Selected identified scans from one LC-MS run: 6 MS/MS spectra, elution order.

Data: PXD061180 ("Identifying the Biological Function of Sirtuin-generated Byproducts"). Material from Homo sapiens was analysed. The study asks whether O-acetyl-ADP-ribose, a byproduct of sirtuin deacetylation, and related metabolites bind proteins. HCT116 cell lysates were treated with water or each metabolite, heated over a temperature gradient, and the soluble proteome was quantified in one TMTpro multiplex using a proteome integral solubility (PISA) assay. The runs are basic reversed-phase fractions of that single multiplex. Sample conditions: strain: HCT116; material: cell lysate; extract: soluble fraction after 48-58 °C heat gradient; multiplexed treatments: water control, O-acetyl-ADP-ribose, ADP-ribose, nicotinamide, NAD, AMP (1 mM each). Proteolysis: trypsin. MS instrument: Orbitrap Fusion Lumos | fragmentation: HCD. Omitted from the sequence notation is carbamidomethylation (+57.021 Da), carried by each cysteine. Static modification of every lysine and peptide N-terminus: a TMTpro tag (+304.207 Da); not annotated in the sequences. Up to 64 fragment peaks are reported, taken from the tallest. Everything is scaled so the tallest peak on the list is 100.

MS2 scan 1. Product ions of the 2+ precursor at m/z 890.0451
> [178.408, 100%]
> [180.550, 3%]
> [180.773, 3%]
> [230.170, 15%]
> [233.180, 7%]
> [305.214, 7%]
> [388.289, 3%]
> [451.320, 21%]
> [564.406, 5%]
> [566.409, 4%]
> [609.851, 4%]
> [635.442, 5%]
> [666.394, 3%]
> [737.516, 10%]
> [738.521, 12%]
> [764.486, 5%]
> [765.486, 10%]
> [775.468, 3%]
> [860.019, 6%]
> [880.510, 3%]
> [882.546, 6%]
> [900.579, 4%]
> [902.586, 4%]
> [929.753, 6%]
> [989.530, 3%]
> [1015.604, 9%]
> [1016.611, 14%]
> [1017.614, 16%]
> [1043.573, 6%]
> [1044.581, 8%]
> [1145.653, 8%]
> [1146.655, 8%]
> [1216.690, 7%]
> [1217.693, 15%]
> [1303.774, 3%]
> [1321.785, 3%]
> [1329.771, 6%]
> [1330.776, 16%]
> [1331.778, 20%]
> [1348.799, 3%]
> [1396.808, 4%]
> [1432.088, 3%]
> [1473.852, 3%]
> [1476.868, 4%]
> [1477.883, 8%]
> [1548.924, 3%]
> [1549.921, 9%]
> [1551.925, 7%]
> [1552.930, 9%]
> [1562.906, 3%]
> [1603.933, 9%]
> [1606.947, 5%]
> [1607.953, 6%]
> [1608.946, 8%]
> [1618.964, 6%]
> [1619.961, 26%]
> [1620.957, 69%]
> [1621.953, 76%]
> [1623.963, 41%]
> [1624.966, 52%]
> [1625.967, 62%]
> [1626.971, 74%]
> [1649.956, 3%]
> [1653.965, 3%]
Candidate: KYDEAIK [probable, 90%]
Ions assigned:
> [178.408, 100%] [none]
> [180.550, 3%] [none]
> [180.773, 3%] [none]
> [230.170, 15%] [none]
> [233.180, 7%] [none]
> [305.214, 7%] [cleaved tag]
> [388.289, 3%] [none]
> [451.320, 21%] [y1]
> [564.406, 5%] [y2]
> [566.409, 4%] [none]
> [609.851, 4%] [none]
> [635.442, 5%] [y3]
> [666.394, 3%] [none]
> [737.516, 10%] [b1]
> [738.521, 12%] [none]
> [764.486, 5%] [y4]
> [765.486, 10%] [none]
> [775.468, 3%] [none]
> [860.019, 6%] [none]
> [880.510, 3%] [none]
> [882.546, 6%] [none]
> [900.579, 4%] [b2]
> [902.586, 4%] [none]
> [929.753, 6%] [none]
> [989.530, 3%] [none]
> [1015.604, 9%] [b3]
> [1016.611, 14%] [none]
> [1017.614, 16%] [none]
> [1043.573, 6%] [none]
> [1044.581, 8%] [none]
> [1145.653, 8%] [none]
> [1146.655, 8%] [none]
> [1216.690, 7%] [none]
> [1217.693, 15%] [none]
> [1303.774, 3%] [none]
> [1321.785, 3%] [none]
> [1329.771, 6%] [none]
> [1330.776, 16%] [none]
> [1331.778, 20%] [none]
> [1348.799, 3%] [none]
> [1396.808, 4%] [none]
> [1432.088, 3%] [none]
> [1473.852, 3%] [none]
> [1476.868, 4%] [none]
> [1477.883, 8%] [none]
> [1548.924, 3%] [none]
> [1549.921, 9%] [none]
> [1551.925, 7%] [none]
> [1552.930, 9%] [none]
> [1562.906, 3%] [none]
> [1603.933, 9%] [none]
> [1606.947, 5%] [none]
> [1607.953, 6%] [none]
> [1608.946, 8%] [none]
> [1618.964, 6%] [none]
> [1619.961, 26%] [none]
> [1620.957, 69%] [none]
> [1621.953, 76%] [none]
> [1623.963, 41%] [none]
> [1624.966, 52%] [none]
> [1625.967, 62%] [none]
> [1626.971, 74%] [none]
> [1649.956, 3%] [none]
> [1653.965, 3%] [none]

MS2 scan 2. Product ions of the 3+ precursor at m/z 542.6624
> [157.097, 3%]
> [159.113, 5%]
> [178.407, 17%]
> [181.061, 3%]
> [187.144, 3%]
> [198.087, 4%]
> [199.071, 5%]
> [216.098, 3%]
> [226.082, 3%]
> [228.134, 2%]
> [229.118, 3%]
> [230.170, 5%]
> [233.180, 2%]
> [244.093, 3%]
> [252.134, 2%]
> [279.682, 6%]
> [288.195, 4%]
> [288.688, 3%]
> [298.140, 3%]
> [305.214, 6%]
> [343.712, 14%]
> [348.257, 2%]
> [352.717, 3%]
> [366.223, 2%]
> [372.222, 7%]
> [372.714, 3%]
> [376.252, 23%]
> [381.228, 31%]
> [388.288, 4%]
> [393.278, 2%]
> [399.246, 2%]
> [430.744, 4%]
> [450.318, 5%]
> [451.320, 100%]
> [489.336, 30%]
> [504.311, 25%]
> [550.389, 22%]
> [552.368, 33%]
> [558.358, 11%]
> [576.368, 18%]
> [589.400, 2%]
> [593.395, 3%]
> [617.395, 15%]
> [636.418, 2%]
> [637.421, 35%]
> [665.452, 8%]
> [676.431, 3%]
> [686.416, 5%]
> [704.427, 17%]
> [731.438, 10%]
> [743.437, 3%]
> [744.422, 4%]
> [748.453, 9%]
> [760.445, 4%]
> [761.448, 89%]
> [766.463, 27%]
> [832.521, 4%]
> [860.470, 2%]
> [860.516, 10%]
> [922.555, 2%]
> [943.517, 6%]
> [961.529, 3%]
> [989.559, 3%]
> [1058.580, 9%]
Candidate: ALSQGVESVK [secure, 99%]
From protein: Mitochondrial import inner membrane translocase subunit TIM44 (TIMM44, O43615) | Protein's organism: Homo sapiens
Ions assigned:
> [157.097, 3%] [int(GV)]
> [159.113, 5%] [none]
> [178.407, 17%] [none]
> [181.061, 3%] [none]
> [187.144, 3%] [none]
> [198.087, 4%] [int(SQ-H2O)]
> [199.071, 5%] [none]
> [216.098, 3%] [int(SQ)]
> [226.082, 3%] [none]
> [228.134, 2%] [none]
> [229.118, 3%] [int(VE)]
> [230.170, 5%] [none]
> [233.180, 2%] [none]
> [244.093, 3%] [none]
> [252.134, 2%] [none]
> [279.682, 6%] [none]
> [288.195, 4%] [none]
> [288.688, 3%] [none]
> [298.140, 3%] [none]
> [305.214, 6%] [cleaved tag]
> [343.712, 14%] [none]
> [348.257, 2%] [a1]
> [352.717, 3%] [none]
> [366.223, 2%] [none]
> [372.222, 7%] [none]
> [372.714, 3%] [none]
> [376.252, 23%] [b1]
> [381.228, 31%] [none]
> [388.288, 4%] [none]
> [393.278, 2%] [none]
> [399.246, 2%] [none]
> [430.744, 4%] [none]
> [450.318, 5%] [none]
> [451.320, 100%] [y1]
> [489.336, 30%] [b2]
> [504.311, 25%] [none]
> [550.389, 22%] [y2]
> [552.368, 33%] [none]
> [558.358, 11%] [b3-H2O]
> [576.368, 18%] [b3]
> [589.400, 2%] [none]
> [593.395, 3%] [none]
> [617.395, 15%] [none]
> [636.418, 2%] [none]
> [637.421, 35%] [y3]
> [665.452, 8%] [none]
> [676.431, 3%] [a4]
> [686.416, 5%] [b4-H2O]
> [704.427, 17%] [b4]
> [731.438, 10%] [none]
> [743.437, 3%] [b5-H2O]
> [744.422, 4%] [b5-NH3]
> [748.453, 9%] [y4-H2O]
> [760.445, 4%] [none]
> [761.448, 89%] [b5]
> [766.463, 27%] [y4]
> [832.521, 4%] [a6]
> [860.470, 2%] [none]
> [860.516, 10%] [b6]
> [922.555, 2%] [y6]
> [943.517, 6%] [none]
> [961.529, 3%] [none]
> [989.559, 3%] [b7]
> [1058.580, 9%] [b8-H2O]

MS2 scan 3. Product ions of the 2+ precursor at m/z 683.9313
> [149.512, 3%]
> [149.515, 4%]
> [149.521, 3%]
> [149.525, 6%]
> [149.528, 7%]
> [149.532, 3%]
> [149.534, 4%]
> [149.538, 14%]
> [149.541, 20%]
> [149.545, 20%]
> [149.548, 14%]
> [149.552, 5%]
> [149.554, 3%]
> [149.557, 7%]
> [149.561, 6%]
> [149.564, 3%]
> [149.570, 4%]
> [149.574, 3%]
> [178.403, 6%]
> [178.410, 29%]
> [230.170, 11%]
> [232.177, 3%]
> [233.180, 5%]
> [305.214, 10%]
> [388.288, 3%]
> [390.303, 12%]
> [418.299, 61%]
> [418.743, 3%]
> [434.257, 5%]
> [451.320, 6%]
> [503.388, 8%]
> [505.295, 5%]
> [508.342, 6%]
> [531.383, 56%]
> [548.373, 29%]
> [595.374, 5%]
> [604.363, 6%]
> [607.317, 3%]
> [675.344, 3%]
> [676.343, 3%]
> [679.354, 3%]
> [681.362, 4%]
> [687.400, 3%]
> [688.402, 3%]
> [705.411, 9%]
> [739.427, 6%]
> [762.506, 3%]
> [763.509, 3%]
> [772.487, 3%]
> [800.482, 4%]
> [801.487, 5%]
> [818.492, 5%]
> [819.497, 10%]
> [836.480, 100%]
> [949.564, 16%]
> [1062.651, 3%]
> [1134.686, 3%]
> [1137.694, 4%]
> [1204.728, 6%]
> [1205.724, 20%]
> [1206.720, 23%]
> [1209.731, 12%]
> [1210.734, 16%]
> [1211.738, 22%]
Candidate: LIPGSSGK [secure, 98%]
From protein: G protein-regulated inducer of neurite outgrowth 1 (GPRIN1, Q7Z2K8) | Protein's organism: Homo sapiens
Ions assigned:
> [149.512, 3%] [none]
> [149.515, 4%] [none]
> [149.521, 3%] [none]
> [149.525, 6%] [none]
> [149.528, 7%] [none]
> [149.532, 3%] [none]
> [149.534, 4%] [none]
> [149.538, 14%] [none]
> [149.541, 20%] [none]
> [149.545, 20%] [none]
> [149.548, 14%] [none]
> [149.552, 5%] [none]
> [149.554, 3%] [none]
> [149.557, 7%] [none]
> [149.561, 6%] [none]
> [149.564, 3%] [none]
> [149.570, 4%] [none]
> [149.574, 3%] [none]
> [178.403, 6%] [none]
> [178.410, 29%] [none]
> [230.170, 11%] [none]
> [232.177, 3%] [none]
> [233.180, 5%] [none]
> [305.214, 10%] [cleaved tag]
> [388.288, 3%] [none]
> [390.303, 12%] [a1]
> [418.299, 61%] [b1]
> [418.743, 3%] [y6++]
> [434.257, 5%] [none]
> [451.320, 6%] [y1]
> [503.388, 8%] [a2]
> [505.295, 5%] [none]
> [508.342, 6%] [y2]
> [531.383, 56%] [b2]
> [548.373, 29%] [none]
> [595.374, 5%] [y3]
> [604.363, 6%] [none]
> [607.317, 3%] [none]
> [675.344, 3%] [none]
> [676.343, 3%] [none]
> [679.354, 3%] [none]
> [681.362, 4%] [none]
> [687.400, 3%] [none]
> [688.402, 3%] [none]
> [705.411, 9%] [none]
> [739.427, 6%] [y5]
> [762.506, 3%] [none]
> [763.509, 3%] [none]
> [772.487, 3%] [b5]
> [800.482, 4%] [none]
> [801.487, 5%] [none]
> [818.492, 5%] [none]
> [819.497, 10%] [none]
> [836.480, 100%] [y6]
> [949.564, 16%] [y7]
> [1062.651, 3%] [none]
> [1134.686, 3%] [none]
> [1137.694, 4%] [none]
> [1204.728, 6%] [none]
> [1205.724, 20%] [none]
> [1206.720, 23%] [none]
> [1209.731, 12%] [none]
> [1210.734, 16%] [none]
> [1211.738, 22%] [none]

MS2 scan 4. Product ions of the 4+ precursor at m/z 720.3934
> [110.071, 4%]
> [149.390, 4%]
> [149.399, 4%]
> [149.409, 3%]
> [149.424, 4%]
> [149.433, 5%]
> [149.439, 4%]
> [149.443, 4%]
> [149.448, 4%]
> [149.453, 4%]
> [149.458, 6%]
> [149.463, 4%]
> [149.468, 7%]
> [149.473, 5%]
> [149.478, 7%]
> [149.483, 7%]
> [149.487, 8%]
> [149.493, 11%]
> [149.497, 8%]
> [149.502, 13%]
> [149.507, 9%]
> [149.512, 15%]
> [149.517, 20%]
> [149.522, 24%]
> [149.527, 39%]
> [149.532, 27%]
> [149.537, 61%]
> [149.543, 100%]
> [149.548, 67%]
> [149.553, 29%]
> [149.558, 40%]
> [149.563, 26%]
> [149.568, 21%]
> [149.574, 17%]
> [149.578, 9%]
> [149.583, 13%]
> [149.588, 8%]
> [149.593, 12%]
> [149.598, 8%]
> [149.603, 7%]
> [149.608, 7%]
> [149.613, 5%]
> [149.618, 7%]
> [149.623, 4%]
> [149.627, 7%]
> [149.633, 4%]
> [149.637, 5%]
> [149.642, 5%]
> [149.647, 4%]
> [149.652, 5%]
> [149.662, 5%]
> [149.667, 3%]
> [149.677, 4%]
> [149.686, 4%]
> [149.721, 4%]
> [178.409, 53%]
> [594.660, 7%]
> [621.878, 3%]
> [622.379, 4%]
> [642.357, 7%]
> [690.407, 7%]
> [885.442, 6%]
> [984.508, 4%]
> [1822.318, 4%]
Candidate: IANATRPTIHLCEIVNEPQLER [probable, 90%]
From protein: Dual E2 ubiquitin-conjugating enzyme/E3 ubiquitin-protein ligase BIRC6 (BIRC6, Q9NR09) | Protein's organism: Homo sapiens
Ions assigned:
> [110.071, 4%] [imm H]
> [149.390, 4%] [none]
> [149.399, 4%] [none]
> [149.409, 3%] [none]
> [149.424, 4%] [none]
> [149.433, 5%] [none]
> [149.439, 4%] [none]
> [149.443, 4%] [none]
> [149.448, 4%] [none]
> [149.453, 4%] [none]
> [149.458, 6%] [none]
> [149.463, 4%] [none]
> [149.468, 7%] [none]
> [149.473, 5%] [none]
> [149.478, 7%] [none]
> [149.483, 7%] [none]
> [149.487, 8%] [none]
> [149.493, 11%] [none]
> [149.497, 8%] [none]
> [149.502, 13%] [none]
> [149.507, 9%] [none]
> [149.512, 15%] [none]
> [149.517, 20%] [none]
> [149.522, 24%] [none]
> [149.527, 39%] [none]
> [149.532, 27%] [none]
> [149.537, 61%] [none]
> [149.543, 100%] [none]
> [149.548, 67%] [none]
> [149.553, 29%] [none]
> [149.558, 40%] [none]
> [149.563, 26%] [none]
> [149.568, 21%] [none]
> [149.574, 17%] [none]
> [149.578, 9%] [none]
> [149.583, 13%] [none]
> [149.588, 8%] [none]
> [149.593, 12%] [none]
> [149.598, 8%] [none]
> [149.603, 7%] [none]
> [149.608, 7%] [none]
> [149.613, 5%] [none]
> [149.618, 7%] [none]
> [149.623, 4%] [none]
> [149.627, 7%] [none]
> [149.633, 4%] [none]
> [149.637, 5%] [none]
> [149.642, 5%] [none]
> [149.647, 4%] [none]
> [149.652, 5%] [none]
> [149.662, 5%] [none]
> [149.667, 3%] [none]
> [149.677, 4%] [none]
> [149.686, 4%] [none]
> [149.721, 4%] [none]
> [178.409, 53%] [none]
> [594.660, 7%] [b13+++]
> [621.878, 3%] [b9++]
> [622.379, 4%] [b9++ isotope]
> [642.357, 7%] [y5]
> [690.407, 7%] [b10++]
> [885.442, 6%] [y7]
> [984.508, 4%] [y8]
> [1822.318, 4%] [none]

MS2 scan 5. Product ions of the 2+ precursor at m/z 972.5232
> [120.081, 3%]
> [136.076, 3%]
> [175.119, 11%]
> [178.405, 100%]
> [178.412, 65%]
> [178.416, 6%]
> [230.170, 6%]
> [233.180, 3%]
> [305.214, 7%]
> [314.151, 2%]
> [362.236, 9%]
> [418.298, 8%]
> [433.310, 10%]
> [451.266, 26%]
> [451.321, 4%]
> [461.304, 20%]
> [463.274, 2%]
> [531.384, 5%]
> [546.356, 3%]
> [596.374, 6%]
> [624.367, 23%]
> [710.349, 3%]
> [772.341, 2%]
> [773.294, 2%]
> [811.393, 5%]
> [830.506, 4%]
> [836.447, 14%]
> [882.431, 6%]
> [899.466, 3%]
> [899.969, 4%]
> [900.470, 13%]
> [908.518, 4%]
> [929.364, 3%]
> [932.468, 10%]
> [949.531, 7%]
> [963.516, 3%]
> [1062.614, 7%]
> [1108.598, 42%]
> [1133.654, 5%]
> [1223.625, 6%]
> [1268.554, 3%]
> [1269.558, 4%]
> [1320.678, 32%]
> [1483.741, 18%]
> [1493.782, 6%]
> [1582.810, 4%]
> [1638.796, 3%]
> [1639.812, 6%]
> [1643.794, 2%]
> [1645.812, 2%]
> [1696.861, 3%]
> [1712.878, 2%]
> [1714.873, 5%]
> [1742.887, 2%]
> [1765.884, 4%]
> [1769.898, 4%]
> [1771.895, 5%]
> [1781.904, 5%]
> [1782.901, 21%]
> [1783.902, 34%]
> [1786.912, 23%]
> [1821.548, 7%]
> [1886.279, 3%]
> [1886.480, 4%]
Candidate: GVYPDLLATSGDYLR [secure, 99%]
From protein: DDB1- and CUL4-associated factor 7 (DCAF7, P61962) | Protein's organism: Homo sapiens
Ions assigned:
> [120.081, 3%] [none]
> [136.076, 3%] [imm Y]
> [175.119, 11%] [y1]
> [178.405, 100%] [none]
> [178.412, 65%] [none]
> [178.416, 6%] [none]
> [230.170, 6%] [none]
> [233.180, 3%] [none]
> [305.214, 7%] [cleaved tag]
> [314.151, 2%] [none]
> [362.236, 9%] [b1]
> [418.298, 8%] [none]
> [433.310, 10%] [a2]
> [451.266, 26%] [y3]
> [451.321, 4%] [none]
> [461.304, 20%] [b2]
> [463.274, 2%] [none]
> [531.384, 5%] [none]
> [546.356, 3%] [none]
> [596.374, 6%] [a3]
> [624.367, 23%] [b3]
> [710.349, 3%] [y6]
> [772.341, 2%] [none]
> [773.294, 2%] [none]
> [811.393, 5%] [y7]
> [830.506, 4%] [none]
> [836.447, 14%] [b5]
> [882.431, 6%] [y8]
> [899.466, 3%] [none]
> [899.969, 4%] [none]
> [900.470, 13%] [none]
> [908.518, 4%] [none]
> [929.364, 3%] [none]
> [932.468, 10%] [none]
> [949.531, 7%] [b6]
> [963.516, 3%] [precursor-H2O++]
> [1062.614, 7%] [b7]
> [1108.598, 42%] [y10]
> [1133.654, 5%] [b8]
> [1223.625, 6%] [y11]
> [1268.554, 3%] [none]
> [1269.558, 4%] [none]
> [1320.678, 32%] [y12]
> [1483.741, 18%] [y13]
> [1493.782, 6%] [b12]
> [1582.810, 4%] [y14]
> [1638.796, 3%] [none]
> [1639.812, 6%] [none]
> [1643.794, 2%] [none]
> [1645.812, 2%] [none]
> [1696.861, 3%] [none]
> [1712.878, 2%] [none]
> [1714.873, 5%] [none]
> [1742.887, 2%] [none]
> [1765.884, 4%] [none]
> [1769.898, 4%] [none]
> [1771.895, 5%] [none]
> [1781.904, 5%] [none]
> [1782.901, 21%] [none]
> [1783.902, 34%] [none]
> [1786.912, 23%] [none]
> [1821.548, 7%] [none]
> [1886.279, 3%] [none]
> [1886.480, 4%] [none]

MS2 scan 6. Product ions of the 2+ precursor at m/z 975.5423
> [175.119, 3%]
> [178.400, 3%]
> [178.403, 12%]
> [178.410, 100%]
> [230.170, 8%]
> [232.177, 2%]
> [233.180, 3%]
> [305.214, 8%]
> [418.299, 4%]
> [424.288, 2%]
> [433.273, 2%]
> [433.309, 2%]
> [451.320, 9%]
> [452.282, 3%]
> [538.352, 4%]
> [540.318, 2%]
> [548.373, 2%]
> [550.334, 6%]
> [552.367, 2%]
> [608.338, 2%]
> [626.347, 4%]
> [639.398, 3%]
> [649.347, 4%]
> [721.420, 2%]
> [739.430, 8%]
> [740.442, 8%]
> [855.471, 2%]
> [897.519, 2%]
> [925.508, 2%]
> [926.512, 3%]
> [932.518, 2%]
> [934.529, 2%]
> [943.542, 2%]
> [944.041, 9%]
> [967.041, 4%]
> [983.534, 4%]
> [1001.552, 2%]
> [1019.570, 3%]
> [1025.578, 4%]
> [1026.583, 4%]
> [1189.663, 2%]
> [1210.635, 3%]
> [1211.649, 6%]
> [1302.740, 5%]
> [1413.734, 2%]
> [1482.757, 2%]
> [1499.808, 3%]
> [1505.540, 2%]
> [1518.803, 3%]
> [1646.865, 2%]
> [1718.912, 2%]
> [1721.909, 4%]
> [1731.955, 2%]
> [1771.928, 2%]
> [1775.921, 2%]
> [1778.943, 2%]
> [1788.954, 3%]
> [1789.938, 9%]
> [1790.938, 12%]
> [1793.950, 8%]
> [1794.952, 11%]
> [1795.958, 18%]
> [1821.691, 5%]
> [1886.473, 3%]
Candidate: FSSLWGLDTTSK [secure, 99%]
From protein: Rho guanine nucleotide exchange factor TIAM1 (TIAM1, Q13009) | Protein's organism: Homo sapiens
Ions assigned:
> [175.119, 3%] [none]
> [178.400, 3%] [none]
> [178.403, 12%] [none]
> [178.410, 100%] [none]
> [230.170, 8%] [none]
> [232.177, 2%] [none]
> [233.180, 3%] [none]
> [305.214, 8%] [cleaved tag]
> [418.299, 4%] [none]
> [424.288, 2%] [a1]
> [433.273, 2%] [none]
> [433.309, 2%] [y1-H2O]
> [451.320, 9%] [y1]
> [452.282, 3%] [b1]
> [538.352, 4%] [y2]
> [540.318, 2%] [none]
> [548.373, 2%] [none]
> [550.334, 6%] [none]
> [552.367, 2%] [none]
> [608.338, 2%] [b3-H2O]
> [626.347, 4%] [b3]
> [639.398, 3%] [y3]
> [649.347, 4%] [none]
> [721.420, 2%] [b4-H2O]
> [739.430, 8%] [b4]
> [740.442, 8%] [y4]
> [855.471, 2%] [y5]
> [897.519, 2%] [a5]
> [925.508, 2%] [b5]
> [926.512, 3%] [none]
> [932.518, 2%] [none]
> [934.529, 2%] [none]
> [943.542, 2%] [none]
> [944.041, 9%] [none]
> [967.041, 4%] [none]
> [983.534, 4%] [none]
> [1001.552, 2%] [none]
> [1019.570, 3%] [none]
> [1025.578, 4%] [y7]
> [1026.583, 4%] [y7 isotope]
> [1189.663, 2%] [none]
> [1210.635, 3%] [b8]
> [1211.649, 6%] [y8]
> [1302.740, 5%] [none]
> [1413.734, 2%] [none]
> [1482.757, 2%] [none]
> [1499.808, 3%] [none]
> [1505.540, 2%] [none]
> [1518.803, 3%] [none]
> [1646.865, 2%] [none]
> [1718.912, 2%] [none]
> [1721.909, 4%] [none]
> [1731.955, 2%] [none]
> [1771.928, 2%] [none]
> [1775.921, 2%] [none]
> [1778.943, 2%] [none]
> [1788.954, 3%] [none]
> [1789.938, 9%] [none]
> [1790.938, 12%] [none]
> [1793.950, 8%] [none]
> [1794.952, 11%] [none]
> [1795.958, 18%] [none]
> [1821.691, 5%] [none]
> [1886.473, 3%] [none]